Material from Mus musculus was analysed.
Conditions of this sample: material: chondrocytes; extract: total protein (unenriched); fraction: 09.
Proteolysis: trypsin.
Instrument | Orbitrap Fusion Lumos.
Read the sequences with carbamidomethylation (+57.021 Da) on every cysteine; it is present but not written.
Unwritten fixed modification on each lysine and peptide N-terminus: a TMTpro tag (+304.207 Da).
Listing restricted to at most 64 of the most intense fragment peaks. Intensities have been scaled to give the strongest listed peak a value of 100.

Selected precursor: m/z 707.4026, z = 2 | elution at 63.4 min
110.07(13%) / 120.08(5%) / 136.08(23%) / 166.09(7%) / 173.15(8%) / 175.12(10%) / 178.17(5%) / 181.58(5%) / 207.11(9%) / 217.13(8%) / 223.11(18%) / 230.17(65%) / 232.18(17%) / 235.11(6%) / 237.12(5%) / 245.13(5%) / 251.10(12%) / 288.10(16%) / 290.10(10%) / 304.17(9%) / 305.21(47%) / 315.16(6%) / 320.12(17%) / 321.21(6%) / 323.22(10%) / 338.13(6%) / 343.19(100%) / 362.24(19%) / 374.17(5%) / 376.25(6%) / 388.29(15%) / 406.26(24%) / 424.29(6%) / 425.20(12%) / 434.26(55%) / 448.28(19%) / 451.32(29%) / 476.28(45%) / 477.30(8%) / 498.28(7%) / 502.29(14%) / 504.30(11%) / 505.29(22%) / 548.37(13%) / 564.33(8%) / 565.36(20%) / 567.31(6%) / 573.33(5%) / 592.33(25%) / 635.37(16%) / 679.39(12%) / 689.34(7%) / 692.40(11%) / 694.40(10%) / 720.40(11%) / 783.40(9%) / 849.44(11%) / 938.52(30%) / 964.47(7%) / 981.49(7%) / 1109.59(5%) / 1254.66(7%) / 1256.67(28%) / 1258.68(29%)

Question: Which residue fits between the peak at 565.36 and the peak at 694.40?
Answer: The step is 129.04; glutamate (E) has residue mass 129.04 and matches it.

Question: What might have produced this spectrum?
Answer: GNPFENK
Assignment confidence: 99%

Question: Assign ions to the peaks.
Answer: 451.32 [y1 +K]; 565.36 [y2 +N]; 694.40 [y3 +E]; 938.52 [y5 +PF]; 362.24 [b1 +G]; 476.28 [b2 +N]; 573.33 [b3 +P]; 720.40 [b4 +F]; 849.44 [b5 +E]; 448.28 [a2]; 692.40 [a4]; 374.17 [internal PFE]; 120.08 [F immonium]; 305.21 [cleaved tag]